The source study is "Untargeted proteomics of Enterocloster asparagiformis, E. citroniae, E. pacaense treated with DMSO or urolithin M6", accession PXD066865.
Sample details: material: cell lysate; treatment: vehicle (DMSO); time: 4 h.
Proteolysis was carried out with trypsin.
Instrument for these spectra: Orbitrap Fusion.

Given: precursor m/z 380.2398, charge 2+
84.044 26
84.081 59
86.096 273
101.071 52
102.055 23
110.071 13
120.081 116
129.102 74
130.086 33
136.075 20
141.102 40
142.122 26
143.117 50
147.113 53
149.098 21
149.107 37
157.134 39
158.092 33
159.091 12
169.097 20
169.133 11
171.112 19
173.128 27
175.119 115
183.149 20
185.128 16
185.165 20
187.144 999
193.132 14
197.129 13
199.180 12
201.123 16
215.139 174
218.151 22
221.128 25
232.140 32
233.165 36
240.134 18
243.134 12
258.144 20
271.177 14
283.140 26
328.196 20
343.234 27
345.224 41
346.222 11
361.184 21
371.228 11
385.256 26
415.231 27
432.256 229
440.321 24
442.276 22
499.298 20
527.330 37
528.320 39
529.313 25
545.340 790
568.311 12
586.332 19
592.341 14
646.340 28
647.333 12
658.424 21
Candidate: TILSGIR (confident, 99%)
Molecular formula: C33H62N10O10; Calculated mass: 758.4650 Da; Matched intensity: 71%; Bonds covered: 5 of 6; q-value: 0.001; Protein match: Lysine--tRNA ligase (lysS, A0ABV2FU65); Position in protein: 581-587; Residues whose order the peaks leave open: G5-I6
Interpreted peaks:
86.10	imm. L/I
143.12	int. GI-CO
158.09	y1-NH3+
171.11	int. GI
173.13	int. LS-CO
175.12	y1+
187.14	a2+
197.13	b2-H2O+
201.12	int. LS
215.14	b2+
240.13	int. LSG-H2O
258.14	int. LSG
271.18	y2-NH3+
328.20	y3-NH3+
345.22	y3+
371.23	int. ILSG
415.23	y4-NH3+
432.26	y4+
527.33	y5-H2O+
545.34	y5+
658.42	y6+